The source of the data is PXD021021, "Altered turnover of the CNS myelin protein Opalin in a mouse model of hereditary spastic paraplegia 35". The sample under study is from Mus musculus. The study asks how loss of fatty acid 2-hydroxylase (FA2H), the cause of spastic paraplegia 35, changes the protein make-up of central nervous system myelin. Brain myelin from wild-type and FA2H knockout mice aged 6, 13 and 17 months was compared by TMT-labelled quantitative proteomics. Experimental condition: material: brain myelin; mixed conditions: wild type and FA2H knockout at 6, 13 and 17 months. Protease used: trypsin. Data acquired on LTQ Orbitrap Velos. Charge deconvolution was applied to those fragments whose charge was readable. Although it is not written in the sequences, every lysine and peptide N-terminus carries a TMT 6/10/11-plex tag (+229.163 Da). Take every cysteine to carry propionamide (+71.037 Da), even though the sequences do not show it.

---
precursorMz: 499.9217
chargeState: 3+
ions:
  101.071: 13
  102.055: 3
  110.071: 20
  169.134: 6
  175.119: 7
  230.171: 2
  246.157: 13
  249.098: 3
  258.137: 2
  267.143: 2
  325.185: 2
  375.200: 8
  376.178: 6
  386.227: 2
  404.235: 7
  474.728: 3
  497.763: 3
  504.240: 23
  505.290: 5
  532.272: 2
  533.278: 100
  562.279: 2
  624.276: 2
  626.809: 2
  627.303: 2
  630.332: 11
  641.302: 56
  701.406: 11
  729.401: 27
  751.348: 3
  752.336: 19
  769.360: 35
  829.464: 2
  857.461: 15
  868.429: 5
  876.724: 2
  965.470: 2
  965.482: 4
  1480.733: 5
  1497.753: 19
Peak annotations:
504.240 → y(4)
769.360 → y(6)
868.429 → y(7)
965.470 → y(8)
404.235 → b(2)
533.278 → b(3)
630.332 → b(4)
729.401 → b(5)
857.461 → b(6)
497.763 → b(7)^2+
562.279 → b(8)^2+
626.809 → b(9)^2+
751.348 → y(6)-H2O
752.336 → y(6)-NH3
376.178 → y(6)-H2O^2+
474.728 → y(8)-NH3^2+
386.227 → b(2)-H2O
505.290 → a(3)
701.406 → a(5)
829.464 → a(6)
1497.753 → prec
101.071 → imm(Q)
102.055 → imm(E)
110.071 → imm(H)
230.171 → tag ion
What it could be:
* SSEPVQHEENI (confidence 90%)
PTMs: only the fixed ones; Chemical formula: C60[13C]4H101N16[15N]O24; Calculated mass: 1496.7310 Da; Precursor error: +8.2 ppm; Share of listed intensity explained: 74%; Bond coverage: 8 of 10; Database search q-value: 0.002; Source protein: Tight junction protein 2 (Tjp2, Q9Z0U1); Location: 934-944; Taxon: Mus musculus; Cleavage: one end was not made by the enzyme; Order not fixed by the main ion series: S1-S2, N10-I11